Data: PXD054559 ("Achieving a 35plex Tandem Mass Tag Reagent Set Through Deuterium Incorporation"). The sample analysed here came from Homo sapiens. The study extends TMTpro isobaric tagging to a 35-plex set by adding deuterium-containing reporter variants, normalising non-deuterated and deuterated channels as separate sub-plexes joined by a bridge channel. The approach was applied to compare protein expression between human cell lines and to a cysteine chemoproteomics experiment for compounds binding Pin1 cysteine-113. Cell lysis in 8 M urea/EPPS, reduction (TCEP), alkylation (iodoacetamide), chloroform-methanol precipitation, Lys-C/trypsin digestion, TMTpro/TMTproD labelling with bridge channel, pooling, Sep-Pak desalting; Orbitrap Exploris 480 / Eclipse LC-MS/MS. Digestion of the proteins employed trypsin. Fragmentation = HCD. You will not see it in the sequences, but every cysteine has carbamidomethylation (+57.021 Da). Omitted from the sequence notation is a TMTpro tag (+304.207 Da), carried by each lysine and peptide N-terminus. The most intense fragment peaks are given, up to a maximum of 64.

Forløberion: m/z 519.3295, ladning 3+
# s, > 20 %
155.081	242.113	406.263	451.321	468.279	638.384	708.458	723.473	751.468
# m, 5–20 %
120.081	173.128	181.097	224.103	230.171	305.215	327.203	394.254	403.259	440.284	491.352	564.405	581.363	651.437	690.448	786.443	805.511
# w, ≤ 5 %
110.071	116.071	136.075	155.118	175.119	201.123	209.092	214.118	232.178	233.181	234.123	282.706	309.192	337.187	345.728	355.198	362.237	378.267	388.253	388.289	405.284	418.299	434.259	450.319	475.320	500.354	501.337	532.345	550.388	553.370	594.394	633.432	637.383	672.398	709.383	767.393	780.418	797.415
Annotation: 638.384 = b(3)+; 451.321 = y(1)+; 708.458 = y(4)+; 751.468 = b(4)+; 468.279 = b(1)+; 155.081 = PG internal; 723.473 = a(4)+; 242.113 = PGS internal; 564.405 = y(2)+; 651.437 = y(3)+; 581.363 = b(2)+; 403.259 = y(5)++; 224.103 = PGS-H2O internal; 440.284 = a(1)+; 805.511 = y(5)+; 305.215 = tag ion; 173.128 = SL-CO internal; 690.448 = y(4)-H2O+; 394.254 = y(5)-H2O++; 136.075 = immonium Y; 553.370 = a(2)+; 355.198 = LPGS internal; 633.432 = y(3)-H2O+; 345.728 = y(4)-H2O++; 201.123 = SL internal; 282.706 = y(2)++
Best candidate: YLGLPGSLK [confident]
Modifications: only the fixed ones | Molecular formula: C61[13C]14H124N12[15N]4O18 | Calculated mass: 1554.9631 Da | Mass error: +2.3 ppm | Intensity explained: 77% | Bond coverage: 8 of 8 | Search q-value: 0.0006 | Source protein: Mannosyl-oligosaccharide glucosidase (MOGS, Q13724) | Protein positions: 297-305 | Neutral mass: 1554.967 Da